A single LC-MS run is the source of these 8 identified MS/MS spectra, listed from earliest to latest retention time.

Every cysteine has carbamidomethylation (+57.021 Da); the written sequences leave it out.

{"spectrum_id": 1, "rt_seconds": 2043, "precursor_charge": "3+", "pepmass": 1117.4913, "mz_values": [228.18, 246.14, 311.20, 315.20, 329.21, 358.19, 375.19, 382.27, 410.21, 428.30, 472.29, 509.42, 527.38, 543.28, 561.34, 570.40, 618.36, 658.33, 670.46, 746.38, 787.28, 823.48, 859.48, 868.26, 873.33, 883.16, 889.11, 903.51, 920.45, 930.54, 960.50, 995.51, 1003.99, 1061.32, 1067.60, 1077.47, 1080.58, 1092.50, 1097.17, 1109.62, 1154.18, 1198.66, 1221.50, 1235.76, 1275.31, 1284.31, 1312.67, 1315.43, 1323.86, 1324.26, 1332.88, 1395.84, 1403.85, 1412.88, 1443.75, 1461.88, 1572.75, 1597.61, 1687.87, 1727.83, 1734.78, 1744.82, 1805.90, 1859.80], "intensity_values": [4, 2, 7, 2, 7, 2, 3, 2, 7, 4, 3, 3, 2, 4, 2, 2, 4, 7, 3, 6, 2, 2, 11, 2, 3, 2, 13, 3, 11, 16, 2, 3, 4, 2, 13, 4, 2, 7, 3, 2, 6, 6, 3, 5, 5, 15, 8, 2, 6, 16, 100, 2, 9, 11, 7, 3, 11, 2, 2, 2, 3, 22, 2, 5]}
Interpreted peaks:
| m/z | ion |
|---|---|
| 246.14 | y2 |
| 311.20 | b3-H2O |
| 329.21 | b3 |
| 358.19 | y3-NH3 |
| 375.19 | y3 |
| 410.21 | b4-H2O |
| 428.30 | b4 |
| 509.42 | b5-H2O |
| 527.38 | b5 |
| 618.36 | y5 |
| 670.46 | b6-NH3 |
| 746.38 | y6 |
| 823.48 | b15-H2O++ |
| 859.48 | y7 |
| 889.11 | y23+++ |
| 930.54 | y8 |
| 1003.99 | y17++ |
| 1067.60 | y9 |
| 1097.17 | y19++ |
| 1154.18 | y20++ |
| 1198.66 | y10 |
| 1235.76 | y21++ |
| 1284.31 | y22++ |
| 1312.67 | y11 |
| 1332.88 | y23++ |
| 1403.85 | y24-H2O++ |
| 1412.88 | y24++ |
| 1443.75 | y12 |
| 1572.75 | y13 |
| 1687.87 | y14 |
| 1744.82 | y15 |
| 1859.80 | y16 |
Sequences that fit:
  LNTVVCPPYNADFDGDEMNMHALQNEEAR: very strong
Modifications: only the fixed ones; Elemental formula: C140H212N40O50S3; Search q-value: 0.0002

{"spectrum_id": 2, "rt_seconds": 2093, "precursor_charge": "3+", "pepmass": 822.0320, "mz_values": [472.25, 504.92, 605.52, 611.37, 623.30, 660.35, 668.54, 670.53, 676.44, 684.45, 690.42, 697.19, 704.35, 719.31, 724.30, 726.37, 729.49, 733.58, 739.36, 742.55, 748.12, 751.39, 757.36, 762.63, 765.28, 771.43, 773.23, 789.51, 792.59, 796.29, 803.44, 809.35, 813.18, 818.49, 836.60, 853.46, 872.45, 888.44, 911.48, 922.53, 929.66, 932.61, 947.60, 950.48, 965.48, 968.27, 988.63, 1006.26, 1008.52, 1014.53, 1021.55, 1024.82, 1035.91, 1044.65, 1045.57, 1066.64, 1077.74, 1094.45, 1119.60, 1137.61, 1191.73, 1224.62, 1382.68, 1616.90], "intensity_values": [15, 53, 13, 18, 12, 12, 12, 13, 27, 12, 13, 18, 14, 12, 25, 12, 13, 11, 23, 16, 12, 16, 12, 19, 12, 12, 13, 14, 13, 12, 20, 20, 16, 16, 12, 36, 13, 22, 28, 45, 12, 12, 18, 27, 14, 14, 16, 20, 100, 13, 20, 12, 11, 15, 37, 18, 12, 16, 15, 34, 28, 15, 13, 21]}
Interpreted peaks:
| m/z | ion |
|---|---|
| 504.92 | y10++ |
| 611.37 | y5 |
| 676.44 | y13++ |
| 739.36 | y7 |
| 803.44 | b8-H2O |
| 911.48 | y9 |
| 922.53 | a9 |
| 932.61 | y17++ |
| 950.48 | b9 |
| 1008.52 | y10 |
| 1119.60 | y11-H2O |
| 1137.61 | y11 |
Sequences that fit:
  DVLESGGYEYDVEPGDGAFYGPK: strong
Modifications: none; Elemental formula: C111H154N24O40; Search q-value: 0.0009

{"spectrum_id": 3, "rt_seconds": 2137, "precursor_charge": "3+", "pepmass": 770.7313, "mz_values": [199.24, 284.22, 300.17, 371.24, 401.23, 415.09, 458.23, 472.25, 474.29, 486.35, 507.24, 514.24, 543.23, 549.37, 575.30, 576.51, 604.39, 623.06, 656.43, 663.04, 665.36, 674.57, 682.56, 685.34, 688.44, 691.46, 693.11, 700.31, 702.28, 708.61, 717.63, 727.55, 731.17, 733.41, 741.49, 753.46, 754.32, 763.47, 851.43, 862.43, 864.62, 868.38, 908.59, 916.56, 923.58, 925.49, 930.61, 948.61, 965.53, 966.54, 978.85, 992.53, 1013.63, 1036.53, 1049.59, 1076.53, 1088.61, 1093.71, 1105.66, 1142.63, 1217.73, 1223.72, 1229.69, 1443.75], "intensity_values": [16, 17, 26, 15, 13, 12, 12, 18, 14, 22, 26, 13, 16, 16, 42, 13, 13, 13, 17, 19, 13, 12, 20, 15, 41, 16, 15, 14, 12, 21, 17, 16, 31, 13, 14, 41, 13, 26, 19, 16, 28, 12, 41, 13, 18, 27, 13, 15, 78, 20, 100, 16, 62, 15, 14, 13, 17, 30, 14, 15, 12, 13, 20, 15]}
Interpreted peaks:
| m/z | ion |
|---|---|
| 199.24 | a2 |
| 284.22 | b3 |
| 474.29 | y4 |
| 549.37 | b6 |
| 575.30 | y5 |
| 688.44 | y6 |
| 693.11 | b14-H2O++ or y12++ |
| 741.49 | a8 |
| 851.43 | y7 |
| 868.38 | b17++ or b9 |
| 908.59 | y8 |
| 925.49 | b10 |
| 965.53 | y9 |
| 966.54 | y9 isotope |
| 978.85 | y18++ |
| 1076.53 | y10-NH3 |
| 1088.61 | b11 |
| 1093.71 | y10 |
| 1217.73 | b12 |
Sequences that fit:
  LIGAPPGYVGYEQGGYLTEAVR: very strong
Modifications: none; Elemental formula: C106H160N26O32; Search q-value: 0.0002

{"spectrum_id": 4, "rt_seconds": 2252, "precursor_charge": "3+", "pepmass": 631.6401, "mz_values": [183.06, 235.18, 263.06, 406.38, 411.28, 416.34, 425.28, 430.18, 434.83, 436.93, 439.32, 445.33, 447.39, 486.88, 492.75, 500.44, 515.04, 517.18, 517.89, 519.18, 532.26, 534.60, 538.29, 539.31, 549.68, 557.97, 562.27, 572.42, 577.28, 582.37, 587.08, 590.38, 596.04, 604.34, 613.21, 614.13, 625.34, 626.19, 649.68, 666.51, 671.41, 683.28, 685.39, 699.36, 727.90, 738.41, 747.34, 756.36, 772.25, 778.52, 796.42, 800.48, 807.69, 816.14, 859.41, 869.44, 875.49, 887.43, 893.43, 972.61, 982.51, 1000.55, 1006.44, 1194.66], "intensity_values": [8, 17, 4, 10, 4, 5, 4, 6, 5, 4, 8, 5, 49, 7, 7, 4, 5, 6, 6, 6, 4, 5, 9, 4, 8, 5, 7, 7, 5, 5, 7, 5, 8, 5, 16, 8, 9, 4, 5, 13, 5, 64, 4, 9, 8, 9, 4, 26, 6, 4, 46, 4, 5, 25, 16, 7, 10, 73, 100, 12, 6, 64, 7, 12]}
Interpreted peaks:
| m/z | ion |
|---|---|
| 235.18 | a2 |
| 263.06 | b2 |
| 447.39 | y8++ |
| 562.27 | b5 |
| 625.34 | b12-H2O++ |
| 666.51 | y12++ |
| 671.41 | a6 |
| 683.28 | y6 |
| 699.36 | b6 |
| 738.41 | b7-H2O |
| 756.36 | b7 |
| 796.42 | y7 |
| 816.14 | y15++ |
| 859.41 | a8 |
| 869.44 | b8-H2O |
| 875.49 | y8-H2O |
| 887.43 | b8 |
| 893.43 | y8 |
| 982.51 | b9-H2O |
| 1000.55 | b9 |
| 1006.44 | y9 |
| 1194.66 | y11 |
Sequences that fit:
  DFSLVHGMIPLGSCTMK: very strong
Modifications: only the fixed ones; Elemental formula: C82H133N21O24S3; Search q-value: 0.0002

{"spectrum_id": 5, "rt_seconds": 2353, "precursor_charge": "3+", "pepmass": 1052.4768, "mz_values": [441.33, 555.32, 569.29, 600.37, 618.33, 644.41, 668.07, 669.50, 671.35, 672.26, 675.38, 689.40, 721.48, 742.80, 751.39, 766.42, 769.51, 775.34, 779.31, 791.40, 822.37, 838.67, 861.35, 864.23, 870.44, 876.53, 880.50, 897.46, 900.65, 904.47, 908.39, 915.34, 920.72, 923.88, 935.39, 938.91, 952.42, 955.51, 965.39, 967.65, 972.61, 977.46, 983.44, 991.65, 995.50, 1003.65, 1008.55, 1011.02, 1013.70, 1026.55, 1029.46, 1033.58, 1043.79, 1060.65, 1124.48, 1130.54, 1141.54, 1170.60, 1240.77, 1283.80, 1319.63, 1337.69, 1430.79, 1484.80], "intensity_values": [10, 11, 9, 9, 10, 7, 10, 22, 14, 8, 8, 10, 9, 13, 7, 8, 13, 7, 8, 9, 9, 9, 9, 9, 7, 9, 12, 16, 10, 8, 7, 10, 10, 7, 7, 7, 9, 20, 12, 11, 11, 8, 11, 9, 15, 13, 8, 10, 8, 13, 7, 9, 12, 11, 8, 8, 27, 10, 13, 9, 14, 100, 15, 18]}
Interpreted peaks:
| m/z | ion |
|---|---|
| 441.33 | y3 |
| 555.32 | y4 |
| 600.37 | b6-H2O |
| 618.33 | b6 |
| 669.50 | y11++ |
| 671.35 | b7-H2O |
| 689.40 | b7 |
| 751.39 | y6-H2O |
| 769.51 | y6 |
| 880.50 | y7-H2O |
| 897.46 | b9-H2O |
| 915.34 | b9 |
| 1011.02 | y17++ |
| 1026.55 | y8 |
| 1141.54 | y9 |
| 1240.77 | y10 |
| 1337.69 | y11 |
| 1430.79 | b26-H2O++ |
| 1484.80 | y12 |
Sequences that fit:
  ATISNMAPEYGATCGFFPVDQETLNYMK: strong
Modifications: only the fixed ones; Elemental formula: C139H207N33O45S3; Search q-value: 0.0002

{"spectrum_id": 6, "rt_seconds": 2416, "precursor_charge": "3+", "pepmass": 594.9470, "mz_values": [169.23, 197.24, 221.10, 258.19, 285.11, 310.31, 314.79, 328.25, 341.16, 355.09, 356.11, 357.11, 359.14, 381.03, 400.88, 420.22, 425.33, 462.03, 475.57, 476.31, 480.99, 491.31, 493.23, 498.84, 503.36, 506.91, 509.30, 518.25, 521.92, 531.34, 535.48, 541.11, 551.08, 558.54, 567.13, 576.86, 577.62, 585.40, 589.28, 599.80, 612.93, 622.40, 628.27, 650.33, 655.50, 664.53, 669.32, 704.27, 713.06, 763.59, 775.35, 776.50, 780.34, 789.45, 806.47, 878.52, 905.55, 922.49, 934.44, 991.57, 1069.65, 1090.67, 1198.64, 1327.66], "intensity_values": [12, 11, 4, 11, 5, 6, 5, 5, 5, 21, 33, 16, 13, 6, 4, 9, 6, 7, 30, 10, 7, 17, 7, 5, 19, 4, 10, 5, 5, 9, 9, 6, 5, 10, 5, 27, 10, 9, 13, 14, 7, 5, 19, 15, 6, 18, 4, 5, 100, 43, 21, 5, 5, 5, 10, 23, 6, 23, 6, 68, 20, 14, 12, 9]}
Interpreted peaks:
| m/z | ion |
|---|---|
| 258.19 | b3 |
| 314.79 | y6++ |
| 341.16 | b4-H2O |
| 359.14 | b4 |
| 420.22 | y4 |
| 462.03 | y8++ |
| 491.31 | y5 |
| 509.30 | y13+++ |
| 535.48 | y9++ |
| 585.40 | b6 |
| 589.28 | precursor-H2O+++ |
| 599.80 | y10++ |
| 628.27 | y6 |
| 655.50 | y11-H2O++ |
| 664.53 | y11++ |
| 713.06 | y12++ |
| 763.59 | y13++ |
| 775.35 | y7 |
| 905.55 | y8-NH3 |
| 922.49 | y8 |
| 1069.65 | y9 |
| 1198.64 | y10 |
| 1327.66 | y11 |
Sequences that fit:
  SGLTPEEFFFHAMGGR: very strong
Modifications: none; Elemental formula: C81H115N21O23S; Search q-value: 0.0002

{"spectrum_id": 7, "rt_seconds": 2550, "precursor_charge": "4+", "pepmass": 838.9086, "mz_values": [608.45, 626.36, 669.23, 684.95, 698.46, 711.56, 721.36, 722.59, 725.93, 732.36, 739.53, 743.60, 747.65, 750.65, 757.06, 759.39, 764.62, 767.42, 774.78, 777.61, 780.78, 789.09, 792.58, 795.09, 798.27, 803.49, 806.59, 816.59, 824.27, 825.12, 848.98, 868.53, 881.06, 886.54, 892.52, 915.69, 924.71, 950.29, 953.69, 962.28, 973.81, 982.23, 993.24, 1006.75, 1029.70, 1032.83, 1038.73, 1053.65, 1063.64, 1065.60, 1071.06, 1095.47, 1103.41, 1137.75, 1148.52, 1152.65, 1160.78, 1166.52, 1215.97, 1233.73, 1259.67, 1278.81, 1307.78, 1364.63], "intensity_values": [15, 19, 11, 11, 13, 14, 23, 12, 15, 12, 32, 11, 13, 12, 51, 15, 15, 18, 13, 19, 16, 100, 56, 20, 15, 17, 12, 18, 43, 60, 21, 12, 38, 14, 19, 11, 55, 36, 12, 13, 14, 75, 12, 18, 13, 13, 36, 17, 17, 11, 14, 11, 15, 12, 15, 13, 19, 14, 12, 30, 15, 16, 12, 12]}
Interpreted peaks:
| m/z | ion |
|---|---|
| 626.36 | b6 |
| 721.36 | b7-H2O |
| 739.53 | b7 |
| 789.09 | y14++ |
| 824.27 | y15++ |
| 868.53 | b8-H2O |
| 881.06 | y16++ |
| 886.54 | b8 |
| 924.71 | y17++ |
| 982.23 | y18++ |
| 1038.73 | y19++ |
| 1103.41 | y20++ |
| 1148.52 | b10 |
| 1160.78 | y21++ |
| 1259.67 | b11-H2O |
| 1307.78 | y23++ |
Sequences that fit:
  QVSPTIIFFDELDSLAPSRGQEM(+15.99)GNNVSER: strong
Modifications: oxidation on M23; Elemental formula: C143H226N40O51S; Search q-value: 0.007

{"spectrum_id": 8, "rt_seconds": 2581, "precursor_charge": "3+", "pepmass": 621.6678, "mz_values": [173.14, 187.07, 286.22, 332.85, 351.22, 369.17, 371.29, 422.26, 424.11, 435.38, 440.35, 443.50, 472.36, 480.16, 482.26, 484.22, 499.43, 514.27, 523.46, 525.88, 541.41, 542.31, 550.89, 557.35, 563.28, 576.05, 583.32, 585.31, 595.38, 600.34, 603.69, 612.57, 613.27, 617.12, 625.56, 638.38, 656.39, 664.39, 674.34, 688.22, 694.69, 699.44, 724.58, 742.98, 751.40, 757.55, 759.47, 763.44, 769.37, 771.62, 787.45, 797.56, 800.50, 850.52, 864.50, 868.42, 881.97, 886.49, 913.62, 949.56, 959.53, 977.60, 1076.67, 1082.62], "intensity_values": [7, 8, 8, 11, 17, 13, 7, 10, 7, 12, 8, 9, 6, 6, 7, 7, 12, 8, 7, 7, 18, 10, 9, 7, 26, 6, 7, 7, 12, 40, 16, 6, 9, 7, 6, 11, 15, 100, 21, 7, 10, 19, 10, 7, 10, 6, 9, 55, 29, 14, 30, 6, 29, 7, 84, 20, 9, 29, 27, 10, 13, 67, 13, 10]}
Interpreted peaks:
| m/z | ion |
|---|---|
| 187.07 | b2 |
| 286.22 | b3 |
| 332.85 | y5++ |
| 369.17 | b4-H2O |
| 440.35 | b5-H2O |
| 550.89 | b11++ |
| 563.28 | y4 |
| 595.38 | y10++ |
| 600.34 | b12++ |
| 656.39 | b7-H2O |
| 664.39 | y5 |
| 674.34 | b7 |
| 763.44 | y6 |
| 769.37 | b8-H2O |
| 787.45 | b8 |
| 864.50 | y7 |
| 886.49 | b9 |
| 959.53 | y8-H2O |
| 977.60 | y8 |
| 1076.67 | y9 |
| 1082.62 | b11-H2O |
Sequences that fit:
  EGVTATDLVLTVTQM(+15.99)LR: very strong
Modifications: oxidation on M15; Elemental formula: C79H139N21O28S; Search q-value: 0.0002

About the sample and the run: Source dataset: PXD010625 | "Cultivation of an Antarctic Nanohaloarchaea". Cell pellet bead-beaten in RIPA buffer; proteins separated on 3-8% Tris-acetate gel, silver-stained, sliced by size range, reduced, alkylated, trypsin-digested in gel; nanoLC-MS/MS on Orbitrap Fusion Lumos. Recorded for this sample: run type: fraction series; organism: Candidatus Nanohaloarchaeum antarcticus with Halorubrum lacusprofundi (enrichment co-culture); material: cells (whole cell protein extract); extract: SDS-PAGE gel slice, in-gel trypsin digest; fraction: gel slice 95-175 kDa. Proteins were cut into peptides with trypsin. Run on Orbitrap Fusion Lumos. Fragment m/z values are accurate only to about 0.5.